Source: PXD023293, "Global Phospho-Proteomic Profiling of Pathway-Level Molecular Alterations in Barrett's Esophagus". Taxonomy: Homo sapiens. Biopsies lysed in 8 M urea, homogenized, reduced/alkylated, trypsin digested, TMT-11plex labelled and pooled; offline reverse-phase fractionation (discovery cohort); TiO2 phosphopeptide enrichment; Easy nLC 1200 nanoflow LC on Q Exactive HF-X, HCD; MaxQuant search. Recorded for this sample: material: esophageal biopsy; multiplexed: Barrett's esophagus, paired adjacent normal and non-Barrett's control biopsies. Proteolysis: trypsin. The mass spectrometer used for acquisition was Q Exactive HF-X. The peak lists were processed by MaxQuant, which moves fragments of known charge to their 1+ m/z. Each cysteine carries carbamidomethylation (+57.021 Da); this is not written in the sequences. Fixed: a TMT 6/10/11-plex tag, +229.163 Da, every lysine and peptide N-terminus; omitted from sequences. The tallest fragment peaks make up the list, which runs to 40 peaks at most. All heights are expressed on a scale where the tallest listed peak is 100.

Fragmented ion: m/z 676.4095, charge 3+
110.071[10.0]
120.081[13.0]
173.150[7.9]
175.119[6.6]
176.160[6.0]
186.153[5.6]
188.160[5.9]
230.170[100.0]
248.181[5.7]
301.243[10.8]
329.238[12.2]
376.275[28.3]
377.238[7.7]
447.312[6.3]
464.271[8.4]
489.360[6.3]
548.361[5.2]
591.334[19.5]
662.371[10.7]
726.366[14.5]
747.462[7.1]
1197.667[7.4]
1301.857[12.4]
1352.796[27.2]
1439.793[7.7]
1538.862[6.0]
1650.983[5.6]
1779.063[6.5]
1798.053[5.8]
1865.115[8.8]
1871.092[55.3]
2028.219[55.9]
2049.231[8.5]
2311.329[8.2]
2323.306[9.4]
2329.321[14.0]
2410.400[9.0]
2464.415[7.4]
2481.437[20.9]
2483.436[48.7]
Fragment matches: 376.275 = y1 | 489.360 = y2 | 1301.857 = y8 | 1650.983 = y11 | 377.238 = b1 | 464.271 = b2 | 726.366 = b4 | 1439.793 = b9 | 1538.862 = b10 | 120.081 = imm. F | 230.170 = whole tag
Likeliest peptide: FSFDLGKGEVIK - 0.99
Formula: C87[13C]12H158N17[15N]3O24 | Theoretical neutral mass: 2026.2071 Da | Explained intensity: 34% | Cleavages seen: 6 of 11 | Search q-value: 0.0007 | Protein's organism: Homo sapiens | Observed mass: 2026.207 Da | Order not fixed by the main ion series: F3-D4, L5-E9